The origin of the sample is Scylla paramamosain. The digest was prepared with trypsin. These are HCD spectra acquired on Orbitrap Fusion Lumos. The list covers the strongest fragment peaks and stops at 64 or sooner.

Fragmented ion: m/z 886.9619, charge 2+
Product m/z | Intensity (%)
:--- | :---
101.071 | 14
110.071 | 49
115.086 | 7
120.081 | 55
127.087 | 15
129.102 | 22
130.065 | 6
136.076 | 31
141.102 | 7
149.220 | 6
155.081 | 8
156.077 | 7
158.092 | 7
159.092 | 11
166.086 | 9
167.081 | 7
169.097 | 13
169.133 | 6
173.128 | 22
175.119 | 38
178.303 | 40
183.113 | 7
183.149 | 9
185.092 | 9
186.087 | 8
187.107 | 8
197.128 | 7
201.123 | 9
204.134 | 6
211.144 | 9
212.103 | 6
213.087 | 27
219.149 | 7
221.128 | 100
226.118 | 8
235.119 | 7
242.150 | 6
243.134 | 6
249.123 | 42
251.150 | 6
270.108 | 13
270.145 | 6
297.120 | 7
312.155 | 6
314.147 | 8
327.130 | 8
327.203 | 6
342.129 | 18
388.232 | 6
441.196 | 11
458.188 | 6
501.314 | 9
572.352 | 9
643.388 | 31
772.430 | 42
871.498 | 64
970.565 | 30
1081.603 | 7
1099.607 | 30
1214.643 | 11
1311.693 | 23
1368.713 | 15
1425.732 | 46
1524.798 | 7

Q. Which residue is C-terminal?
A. Residue: arginine (R).

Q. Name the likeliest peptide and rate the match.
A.
1) TFVGGPDEVVEAALAAAR (firm)

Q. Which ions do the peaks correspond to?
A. y1 = 175.119, y4 = 388.232, y5 = 501.314, y6 = 572.352, y7 = 643.388, y8 = 772.430, y9 = 871.498, y10 = 970.565, y11 = 1099.607, y12 = 1214.643, y13 = 1311.693, y14 = 1368.713, y15 = 1425.732, y16 = 1524.798, b2 = 249.123, y1-NH3 = 158.092, y11-H2O = 1081.603, a2 = 221.128, GP-CO internal = 127.087, GP internal = 155.081, PD-CO internal = 185.092, GGP internal = 212.103, PD internal = 213.087, GPD internal = 270.108, GGPD internal = 327.130, AALA internal = 327.203, PDE internal = 342.129, PDEV internal = 441.196, F immonium = 120.081